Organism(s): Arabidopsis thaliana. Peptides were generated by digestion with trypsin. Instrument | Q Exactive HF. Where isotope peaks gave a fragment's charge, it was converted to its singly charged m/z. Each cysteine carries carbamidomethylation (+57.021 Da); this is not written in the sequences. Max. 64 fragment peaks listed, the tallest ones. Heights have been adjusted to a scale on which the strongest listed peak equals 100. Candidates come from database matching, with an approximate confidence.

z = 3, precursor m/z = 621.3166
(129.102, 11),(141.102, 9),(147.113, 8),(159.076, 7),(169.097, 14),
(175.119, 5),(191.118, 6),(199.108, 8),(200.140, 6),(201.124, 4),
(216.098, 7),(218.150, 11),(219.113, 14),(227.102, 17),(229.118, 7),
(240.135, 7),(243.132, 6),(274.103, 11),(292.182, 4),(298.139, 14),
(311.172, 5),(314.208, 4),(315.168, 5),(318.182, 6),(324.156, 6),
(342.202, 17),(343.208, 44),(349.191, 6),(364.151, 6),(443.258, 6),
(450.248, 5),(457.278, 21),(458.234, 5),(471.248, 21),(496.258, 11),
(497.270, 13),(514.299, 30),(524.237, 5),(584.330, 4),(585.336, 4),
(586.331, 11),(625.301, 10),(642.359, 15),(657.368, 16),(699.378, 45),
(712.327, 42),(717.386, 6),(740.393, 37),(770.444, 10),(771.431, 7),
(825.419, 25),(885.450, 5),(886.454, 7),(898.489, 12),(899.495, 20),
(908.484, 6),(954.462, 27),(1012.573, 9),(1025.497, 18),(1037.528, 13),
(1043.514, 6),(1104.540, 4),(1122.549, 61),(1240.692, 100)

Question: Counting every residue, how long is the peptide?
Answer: 17 residues long.

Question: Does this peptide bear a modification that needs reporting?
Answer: Negative.

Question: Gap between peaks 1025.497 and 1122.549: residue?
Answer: Subtraction gives 97.052, which matches the residue mass of proline (P) (97.053).

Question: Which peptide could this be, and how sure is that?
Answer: AKTNVPEPAELSEFMAK [99%]

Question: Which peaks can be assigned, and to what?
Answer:
mz,ion
129.102,y1-H2O
147.113,y1
200.140,b2
201.124,y2-NH3
218.150,y2
298.139,int. EPA
311.172,int. NVP
315.168,int. TNV
324.156,int. PEP
349.191,y3
364.151,int. SEF
443.258,int. KTNV
496.258,y4
497.270,b5-NH3
514.299,b5
524.237,int. PEPAE
625.301,y5
712.327,y6
740.393,b7
825.419,y7
908.484,b9
954.462,y8
1025.497,y9
1037.528,b10
1104.540,y10-H2O
1122.549,y10

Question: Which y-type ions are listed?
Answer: y1, y2, y3, y4, y5, y6, y7, y8, y9 and y10.

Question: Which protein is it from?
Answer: Biotin carboxyl carrier protein of acetyl-CoA carboxylase 2, chloroplastic (BCCP2, Q9LLC1), residues 76 to 92 (not unique: other genes encoding it, 1).